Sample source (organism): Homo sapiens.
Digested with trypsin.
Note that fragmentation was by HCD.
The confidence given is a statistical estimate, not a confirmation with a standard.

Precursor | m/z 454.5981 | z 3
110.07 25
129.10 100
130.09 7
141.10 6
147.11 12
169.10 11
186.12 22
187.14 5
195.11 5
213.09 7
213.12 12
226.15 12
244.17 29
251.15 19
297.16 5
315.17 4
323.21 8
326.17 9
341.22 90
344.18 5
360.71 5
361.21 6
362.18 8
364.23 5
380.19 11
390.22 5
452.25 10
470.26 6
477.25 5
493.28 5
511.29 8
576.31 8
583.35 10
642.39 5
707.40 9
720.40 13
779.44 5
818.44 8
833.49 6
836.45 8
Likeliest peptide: GKETLLHLEPPK (0.99)
Calculated mass: 1360.7715 Da | Explained intensity: 87% | From protein: HLA class I histocompatibility antigen, alpha chain E (HLA-E, P13747) | Position in protein: 196-207 | Organism: Homo sapiens | Neutral mass: 1360.772 Da | Order not fixed by the main ion series: G1-K2, T4-L5
Annotation:
110.07 25 immonium H
129.10 100 y1-H2O
130.09 7 y1-NH3
141.10 6 ?
147.11 12 y1
169.10 11 b2-NH3
186.12 22 b2
187.14 5 ?
195.11 5 int. PP
213.09 7 ?
213.12 12 ?
226.15 12 y2-H2O
244.17 29 y2
251.15 19 int. LH
297.16 5 b3-H2O
315.17 4 b3
323.21 8 y3-H2O
326.17 9 int. ETL-H2O
341.22 90 y3
344.18 5 int. ETL
360.71 5 y6++
361.21 6 ?
362.18 8 int. HLE-H2O
364.23 5 int. LLH
380.19 11 int. HLE
390.22 5 b7++
452.25 10 y4-H2O
470.26 6 y4
477.25 5 int. HLEP
493.28 5 int. LHLE
511.29 8 b9++
576.31 8 ?
583.35 10 y5
642.39 5 b6
707.40 9 ?
720.40 13 y6
779.44 5 b7
818.44 8 ?
833.49 6 y7
836.45 8 ?